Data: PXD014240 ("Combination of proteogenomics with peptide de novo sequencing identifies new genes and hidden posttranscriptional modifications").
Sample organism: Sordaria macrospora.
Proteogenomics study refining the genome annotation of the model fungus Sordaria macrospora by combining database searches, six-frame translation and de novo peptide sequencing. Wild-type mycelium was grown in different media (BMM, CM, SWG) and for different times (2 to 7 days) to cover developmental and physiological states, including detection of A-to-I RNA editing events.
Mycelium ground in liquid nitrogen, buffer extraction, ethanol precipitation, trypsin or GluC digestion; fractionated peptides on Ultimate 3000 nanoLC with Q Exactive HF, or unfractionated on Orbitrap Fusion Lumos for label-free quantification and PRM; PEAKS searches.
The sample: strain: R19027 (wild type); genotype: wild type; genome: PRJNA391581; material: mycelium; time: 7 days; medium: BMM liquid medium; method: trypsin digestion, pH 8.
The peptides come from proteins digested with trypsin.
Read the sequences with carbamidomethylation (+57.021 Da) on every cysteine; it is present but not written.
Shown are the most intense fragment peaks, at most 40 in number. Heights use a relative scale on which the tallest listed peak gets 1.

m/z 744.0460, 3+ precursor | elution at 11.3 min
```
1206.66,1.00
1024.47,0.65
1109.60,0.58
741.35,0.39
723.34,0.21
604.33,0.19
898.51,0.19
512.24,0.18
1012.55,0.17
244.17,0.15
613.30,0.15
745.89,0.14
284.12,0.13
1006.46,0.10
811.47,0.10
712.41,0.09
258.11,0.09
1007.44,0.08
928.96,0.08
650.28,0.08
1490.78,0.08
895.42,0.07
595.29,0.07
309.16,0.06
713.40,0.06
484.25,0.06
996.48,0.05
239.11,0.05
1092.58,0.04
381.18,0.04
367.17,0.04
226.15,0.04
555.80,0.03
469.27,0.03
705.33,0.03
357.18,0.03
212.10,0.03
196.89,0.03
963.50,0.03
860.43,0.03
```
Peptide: SSTVHTQPGEPPNSVSRPQPK [0.99]
Modified residues: none
Bond coverage: 12 of 20
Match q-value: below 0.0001
Source protein: Myosin-1 (SMACR_05008, A0A8S8ZZM2)
Protein's organism: Sordaria macrospora
Peak labels: int(PN) (212.10) | y2-H2O (226.15) | int(HT) (239.11) | y2 (244.17) | b3-H2O (258.11) | int(PGE) (284.12) | int(PPN) (309.16) | b4-H2O (357.18) | int(HTQ) (367.17) | int(PGEP) (381.18) | y4 (469.27) | a5 (484.25) | b5 (512.24) | b6-H2O (595.29) | b6 (613.30) | y6 (712.41) | b7-H2O (723.34) | b7 (741.35) | y7 (811.47) | b9 (895.42) | y8 (898.51) | a10 (996.48) | b10-H2O (1006.46) | b10-NH3 (1007.44) | y9 (1012.55) | b10 (1024.47) | y10-NH3 (1092.58) | y10 (1109.60) | y11 (1206.66)